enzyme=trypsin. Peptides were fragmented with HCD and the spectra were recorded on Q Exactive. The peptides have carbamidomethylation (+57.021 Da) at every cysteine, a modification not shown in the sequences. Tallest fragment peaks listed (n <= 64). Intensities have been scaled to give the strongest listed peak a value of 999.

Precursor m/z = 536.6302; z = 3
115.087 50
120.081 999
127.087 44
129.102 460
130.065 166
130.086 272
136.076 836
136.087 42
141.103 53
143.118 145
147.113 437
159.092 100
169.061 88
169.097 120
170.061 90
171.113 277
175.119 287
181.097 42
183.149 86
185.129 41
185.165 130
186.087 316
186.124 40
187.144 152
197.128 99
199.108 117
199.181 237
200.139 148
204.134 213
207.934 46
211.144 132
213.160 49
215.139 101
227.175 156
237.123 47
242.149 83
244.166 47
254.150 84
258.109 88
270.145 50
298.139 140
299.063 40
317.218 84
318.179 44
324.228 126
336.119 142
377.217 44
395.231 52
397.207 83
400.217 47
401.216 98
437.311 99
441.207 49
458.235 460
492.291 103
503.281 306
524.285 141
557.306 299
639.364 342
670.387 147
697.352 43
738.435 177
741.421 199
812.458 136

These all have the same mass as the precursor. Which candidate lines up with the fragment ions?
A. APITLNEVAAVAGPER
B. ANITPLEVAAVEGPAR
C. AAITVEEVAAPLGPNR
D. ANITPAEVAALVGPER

D (ANITPAEVAALVGPER). For the b and y ions, the match counts are 4 for A, 3 for B, 1 for C and 10 for D.

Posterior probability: 99%
Peak labels: 458.235 (y4) | 186.087 (b2) | 557.306 (y5) | 175.119 (y1) | 741.421 (y7) | 670.387 (y6) | 298.139 (int(PAE)) | 812.458 (y8) | 401.216 (y3) | 169.061 (b2-NH3) | 254.150 (int(VGP)) | 242.149 (int(VAA)) | 397.207 (int(PAEV)) | 270.145 (int(TPA)) | 441.207 (y4-NH3) | 400.217 (b4) | 697.352 (b7)